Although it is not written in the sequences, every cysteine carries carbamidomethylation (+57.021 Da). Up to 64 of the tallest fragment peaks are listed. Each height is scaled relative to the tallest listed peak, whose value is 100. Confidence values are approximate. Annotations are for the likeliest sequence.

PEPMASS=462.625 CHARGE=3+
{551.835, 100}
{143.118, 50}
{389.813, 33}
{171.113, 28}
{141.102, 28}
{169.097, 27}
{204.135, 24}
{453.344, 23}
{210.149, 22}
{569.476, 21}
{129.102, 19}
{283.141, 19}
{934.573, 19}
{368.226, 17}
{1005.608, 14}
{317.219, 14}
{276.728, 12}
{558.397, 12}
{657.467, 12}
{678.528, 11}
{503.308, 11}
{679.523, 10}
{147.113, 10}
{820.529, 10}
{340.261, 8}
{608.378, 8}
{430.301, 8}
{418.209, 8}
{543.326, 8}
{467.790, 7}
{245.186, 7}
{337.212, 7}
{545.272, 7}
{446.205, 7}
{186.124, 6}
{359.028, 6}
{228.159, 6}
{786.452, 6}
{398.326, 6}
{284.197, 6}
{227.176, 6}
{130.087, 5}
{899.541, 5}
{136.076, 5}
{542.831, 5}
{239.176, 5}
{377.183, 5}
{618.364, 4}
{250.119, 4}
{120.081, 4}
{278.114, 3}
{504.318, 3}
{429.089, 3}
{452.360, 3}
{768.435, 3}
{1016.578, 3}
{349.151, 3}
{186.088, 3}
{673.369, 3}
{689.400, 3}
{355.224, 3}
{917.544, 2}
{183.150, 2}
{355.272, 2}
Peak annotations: y10^2+ at 551.835; a2 at 143.118; b2 at 171.113; int(PA-CO) at 141.102; int(PA) at 169.097; y2 at 204.135; y1-H2O at 129.102; int(PAN) at 283.141; y8 at 934.573; y10^3+ at 368.226; y9 at 1005.608; y3 at 317.219; y5 at 558.397; y6 at 657.467; y9^2+ at 503.308; y1 at 147.113; y7 at 820.529; y11^2+ at 608.378; y4 at 430.301; y10-NH3^2+ at 543.326; y8^2+ at 467.790; int(PANYV) at 545.272; int(PANY) at 446.205; y2-H2O at 186.124; b3 at 284.197; int(LI) at 227.176; y1-NH3 at 130.087; imm. Y at 136.076; int(NYV) at 377.183; int(NY-CO) at 250.119; int(NY) at 278.114; int(YVKI) at 504.318; int(ANY) at 349.151; int(AN) at 186.088; int(PANYVK) at 673.369; y8-NH3 at 917.544; int(KIL) at 355.272
Candidates:
* GLIPANYVKILGK - 99%
Cleavages seen: 11 of 12
Order not shown by the fragments: G1-L2

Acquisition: In terms of species, the sample is from Homo sapiens. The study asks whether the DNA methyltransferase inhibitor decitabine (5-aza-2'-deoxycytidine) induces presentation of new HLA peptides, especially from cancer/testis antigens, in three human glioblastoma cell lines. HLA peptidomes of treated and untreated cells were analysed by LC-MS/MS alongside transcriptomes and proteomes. Experimental condition: material: glioblastoma cell line cells. Tandem mass spectra were obtained by HCD.